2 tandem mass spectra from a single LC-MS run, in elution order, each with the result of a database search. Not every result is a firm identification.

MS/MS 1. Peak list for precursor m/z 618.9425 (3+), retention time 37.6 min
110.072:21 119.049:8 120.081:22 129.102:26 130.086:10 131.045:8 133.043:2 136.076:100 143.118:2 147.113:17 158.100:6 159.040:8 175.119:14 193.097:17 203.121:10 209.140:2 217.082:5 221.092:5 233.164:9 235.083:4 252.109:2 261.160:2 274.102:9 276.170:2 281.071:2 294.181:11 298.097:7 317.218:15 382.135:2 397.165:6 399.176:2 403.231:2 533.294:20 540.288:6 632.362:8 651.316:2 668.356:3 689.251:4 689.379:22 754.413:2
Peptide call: [+43.0058]-DGSYHEDVGYGVSEGLK (confidence 0.35)
Explained peaks: 110.072 [Imm-H] | 129.102 [y1-18] | 130.086 [y1-17] | 131.045 [a1] | 136.076 [Imm-Y] | 147.113 [y1] | 159.040 [b1] | 193.097 [internal GY-28] | 217.082 [internal SE] | 221.092 [internal GY] | 274.102 [internal SEG] | 317.218 [y3] | 382.135 [internal HED] | 533.294 [y5] | 632.362 [y6] | 689.379 [y7]

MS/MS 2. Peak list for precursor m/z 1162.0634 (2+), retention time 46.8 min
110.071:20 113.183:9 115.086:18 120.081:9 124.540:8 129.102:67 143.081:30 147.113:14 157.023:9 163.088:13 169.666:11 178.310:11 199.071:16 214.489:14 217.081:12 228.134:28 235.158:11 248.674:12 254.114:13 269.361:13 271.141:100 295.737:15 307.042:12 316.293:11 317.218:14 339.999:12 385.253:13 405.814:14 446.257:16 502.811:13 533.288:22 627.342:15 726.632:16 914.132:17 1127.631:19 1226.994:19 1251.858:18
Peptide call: [+43.0058]-VQLKDGSYHEDVGYGVSEGLK (confidence 0.30)
Explained peaks: 110.071 [Imm-H] | 115.086 [a1] | 129.102 [y1-18] | 143.081 [b1] | 147.113 [y1] | 254.114 [b2-17] | 271.141 [b2] | 317.218 [y3] | 446.257 [y4] | 533.288 [y5] | 627.342 [b5]

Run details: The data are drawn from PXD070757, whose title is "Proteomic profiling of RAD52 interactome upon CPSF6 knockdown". Species of origin: Homo sapiens. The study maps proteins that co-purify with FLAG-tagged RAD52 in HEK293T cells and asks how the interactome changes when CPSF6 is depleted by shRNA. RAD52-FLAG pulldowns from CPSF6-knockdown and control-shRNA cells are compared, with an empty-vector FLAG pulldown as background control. Experimental condition: strain: HEK293T; material: cells; treatment: RAD52-FLAG bait; extract: anti-FLAG immunoprecipitation. The protein sample was treated with trypsin for digestion. Precursors were fragmented using HCD; instrument: Q Exactive.